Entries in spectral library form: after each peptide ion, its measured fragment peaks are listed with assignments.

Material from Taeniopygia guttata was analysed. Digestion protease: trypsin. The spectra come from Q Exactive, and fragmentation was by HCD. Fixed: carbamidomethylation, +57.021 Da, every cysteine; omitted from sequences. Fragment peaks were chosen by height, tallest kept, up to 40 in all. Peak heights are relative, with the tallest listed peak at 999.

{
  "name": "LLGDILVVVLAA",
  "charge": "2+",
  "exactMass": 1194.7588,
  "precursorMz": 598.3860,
  "msms": [[82.706, 29], [86.097, 999, "imm. L/I"], [89.060, 21], [90.055, 21, "y1"], [120.081, 39], [123.117, 39], [152.037, 39], [157.134, 74, "internal LA-CO"], [161.092, 357, "y2"], [171.148, 19, "internal VV-CO"], [175.071, 64], [185.128, 172, "internal LA"], [185.164, 63, "internal LV-CO"], [199.145, 55, "internal VV"], [199.180, 259, "a2"], [213.159, 106, "internal LV"], [227.175, 132, "b2"], [274.177, 42, "y3"], [286.140, 19, "internal LGD"], [290.080, 22], [312.227, 55, "internal LVV"], [326.245, 23, "internal ILV"], [398.326, 124], [399.226, 84, "b4"], [425.312, 22, "internal ILVV"], [480.294, 21], [498.292, 81], [512.309, 72, "b5"], [524.383, 19], [566.349, 21], [580.344, 61], [611.378, 77], [625.388, 48, "b6"], [679.421, 17], [696.430, 71], [710.447, 158], [724.461, 179, "b7"], [809.513, 73], [823.525, 189, "b8"], [922.594, 58, "b9"]]
}
Estimated confidence: confident

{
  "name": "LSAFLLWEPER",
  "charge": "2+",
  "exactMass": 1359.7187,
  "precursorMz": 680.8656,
  "msms": [[120.081, 938, "imm. F"], [129.102, 72], [159.091, 59, "imm. W"], [173.128, 179, "a2"], [175.119, 329, "y1"], [183.113, 396, "b2-H2O"], [191.118, 143, "internal AF-CO"], [199.180, 125, "internal LL-CO"], [201.123, 187, "b2"], [202.083, 65], [219.113, 191, "internal AF"], [225.197, 84], [227.175, 135, "internal LL"], [233.165, 299, "internal FL-CO"], [244.166, 65, "a3"], [253.189, 95], [254.150, 547, "b3-H2O"], [261.159, 248, "internal FL"], [267.148, 59], [269.186, 78], [272.160, 217, "b3"], [287.173, 59], [288.133, 93, "internal SAF-H2O"], [306.145, 313, "internal SAF"], [332.196, 129, "internal AFL"], [384.186, 203, "y3-NH3"], [391.234, 252, "a4"], [401.214, 770, "y3"], [419.228, 255, "b4"], [487.295, 79], [504.319, 77, "a5"], [514.303, 89, "b5-H2O"], [530.257, 316, "y4"], [532.315, 134, "b5"], [716.336, 999, "y5"], [829.419, 938, "y6"], [942.502, 502, "y7"], [1089.575, 224, "y8"], [1160.613, 170, "y9"], [1247.650, 112, "y10"]]
}
Estimated confidence: confident